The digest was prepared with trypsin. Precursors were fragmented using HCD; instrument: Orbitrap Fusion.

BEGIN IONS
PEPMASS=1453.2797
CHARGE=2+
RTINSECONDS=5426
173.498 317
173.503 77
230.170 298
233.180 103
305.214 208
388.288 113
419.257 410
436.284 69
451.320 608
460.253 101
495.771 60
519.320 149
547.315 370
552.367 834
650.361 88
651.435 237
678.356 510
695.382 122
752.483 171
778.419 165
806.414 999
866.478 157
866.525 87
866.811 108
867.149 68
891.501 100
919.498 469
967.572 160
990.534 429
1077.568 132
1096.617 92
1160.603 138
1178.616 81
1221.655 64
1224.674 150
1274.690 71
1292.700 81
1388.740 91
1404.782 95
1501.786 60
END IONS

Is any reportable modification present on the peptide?
Yes. Modification(s): a TMTpro tag on the N-terminus and a TMTpro tag on K21.

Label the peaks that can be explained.
- 305.214: intact tag
- 419.257: b1
- 451.320: y1
- 519.320: a2
- 547.315: b2
- 552.367: y2
- 650.361: a3
- 651.435: y3
- 678.356: b3
- 752.483: y4
- 778.419: a4
- 806.414: b4
- 866.525: y5
- 891.501: a5
- 919.498: b5
- 967.572: y6
- 990.534: b6
- 1077.568: b7
- 1096.617: y7
- 1160.603: b8-H2O
- 1178.616: b8
- 1224.674: y9
- 1404.782: b10
- 1501.786: y11

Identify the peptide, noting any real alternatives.
(tmtpro)-NQMQIASTLLNYGAETNTVTK(tmtpro) - almost certain, 99%